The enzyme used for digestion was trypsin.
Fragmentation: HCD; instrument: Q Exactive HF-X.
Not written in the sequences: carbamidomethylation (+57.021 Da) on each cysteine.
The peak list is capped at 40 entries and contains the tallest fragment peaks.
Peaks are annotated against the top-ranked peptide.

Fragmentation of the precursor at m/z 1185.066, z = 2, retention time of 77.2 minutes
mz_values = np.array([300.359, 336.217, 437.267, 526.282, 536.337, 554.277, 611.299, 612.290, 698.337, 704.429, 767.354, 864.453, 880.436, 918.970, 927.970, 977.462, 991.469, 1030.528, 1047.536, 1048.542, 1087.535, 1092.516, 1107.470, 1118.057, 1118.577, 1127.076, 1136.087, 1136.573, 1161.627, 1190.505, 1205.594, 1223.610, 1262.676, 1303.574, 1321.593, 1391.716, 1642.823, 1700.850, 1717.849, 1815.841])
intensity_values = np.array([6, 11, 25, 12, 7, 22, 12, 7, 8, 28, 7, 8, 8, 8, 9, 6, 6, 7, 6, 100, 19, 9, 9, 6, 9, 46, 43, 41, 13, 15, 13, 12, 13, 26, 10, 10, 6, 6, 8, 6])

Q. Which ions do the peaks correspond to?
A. 336.217: y3, 437.267: y4, 536.337: y5, 704.429: y7, 864.453: y8, 1048.542: y10, 1161.627: y11, 1262.676: y12, 1391.716: y13, 1815.841: y17, 554.277: b5, 611.299: b6, 698.337: b7, 1107.470: b10, 1321.593: b12, 1030.528: y10-H2O, 927.970: y18-H3PO4 2+, 767.354: b8-H3PO4, 880.436: b9-H3PO4, 1190.505: b11-H2O, 1223.610: b12-H3PO4, 1303.574: b12-H2O, 526.282: a5, 1136.087: p-H3PO4 2+

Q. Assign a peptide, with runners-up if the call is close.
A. VSMVHGSS(+79.97)LETLPSCPAVTGQK(+4.03) (confidence 0.90); VSMVHGS(+79.97)SLETLPSCPAVTGQK(+4.03) (confidence 0.10)
The peaks do not settle the modification site.

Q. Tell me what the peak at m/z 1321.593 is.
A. The peak at m/z 1321.593 comes from b12, that is, the first 12 residues (VSMVHGSSLETL), charge 1+.

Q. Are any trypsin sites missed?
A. No site was missed.

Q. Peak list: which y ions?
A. y3, y4, y5, y7, y8, y10, y11, y12, y13 and y17.